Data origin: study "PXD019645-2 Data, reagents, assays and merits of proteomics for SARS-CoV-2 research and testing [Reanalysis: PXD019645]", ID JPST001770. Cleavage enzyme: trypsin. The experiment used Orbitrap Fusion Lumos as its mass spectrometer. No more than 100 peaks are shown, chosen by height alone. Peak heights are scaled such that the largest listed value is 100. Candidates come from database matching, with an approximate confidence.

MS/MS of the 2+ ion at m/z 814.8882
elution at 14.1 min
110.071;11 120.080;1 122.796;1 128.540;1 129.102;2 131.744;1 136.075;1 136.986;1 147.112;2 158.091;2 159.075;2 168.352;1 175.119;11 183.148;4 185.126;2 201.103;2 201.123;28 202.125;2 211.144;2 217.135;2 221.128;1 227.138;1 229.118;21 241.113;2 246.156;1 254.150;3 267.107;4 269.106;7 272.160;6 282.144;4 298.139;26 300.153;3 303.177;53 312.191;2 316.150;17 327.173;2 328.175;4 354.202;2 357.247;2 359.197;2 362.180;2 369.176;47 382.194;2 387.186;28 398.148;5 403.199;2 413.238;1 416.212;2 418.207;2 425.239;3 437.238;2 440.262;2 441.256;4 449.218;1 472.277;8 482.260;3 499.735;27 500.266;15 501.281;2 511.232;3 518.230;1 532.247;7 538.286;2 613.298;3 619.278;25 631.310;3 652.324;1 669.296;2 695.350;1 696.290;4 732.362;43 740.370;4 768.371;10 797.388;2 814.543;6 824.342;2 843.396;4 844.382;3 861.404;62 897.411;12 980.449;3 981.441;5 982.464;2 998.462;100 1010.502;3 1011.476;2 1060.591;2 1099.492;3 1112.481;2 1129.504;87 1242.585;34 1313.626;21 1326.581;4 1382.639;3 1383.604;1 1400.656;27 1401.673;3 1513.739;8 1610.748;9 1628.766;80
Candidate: DLSALMHELSNDGAR
Posterior probability: 99%
Competing matches: none
Molecular formula: C66H109N21O25S | Monoisotopic mass: 1627.7624 Da | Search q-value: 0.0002 | Measured neutral mass: 1627.762 Da
Identified fragments:
110.071  immonium H
158.091  y1-NH3
159.075  int(SA)
175.119  y1
185.126  int(AL)
201.123  a2
202.125  a2 isotope
229.118  b2
241.113  int(MH-CO)
246.156  y2
254.150  int(LSA-H2O)
267.107  int(HE)
269.106  int(MH)
272.160  int(LSA)
298.139  b3-H2O
303.177  y3
316.150  b3
369.176  b4-H2O
387.186  b4
398.148  int(MHE)
403.199  int(SALM)
418.207  y4
472.277  a5
482.260  b5-H2O
499.735  y9 2+
500.266  b5
511.232  int(LMHE)
532.247  y5
613.298  b6-H2O
619.278  y6
631.310  b6
732.362  y7
740.370  a7
768.371  b7
843.396  y8-H2O
844.382  y8-NH3
861.404  y8
897.411  b8
980.449  y9-H2O
981.441  y9-NH3
998.462  y9
1010.502  b9
1112.481  y10-NH3
1129.504  y10
1242.585  y11
1313.626  y12
1382.639  y13-H2O
1400.656  y13
1513.739  y14
1628.766  p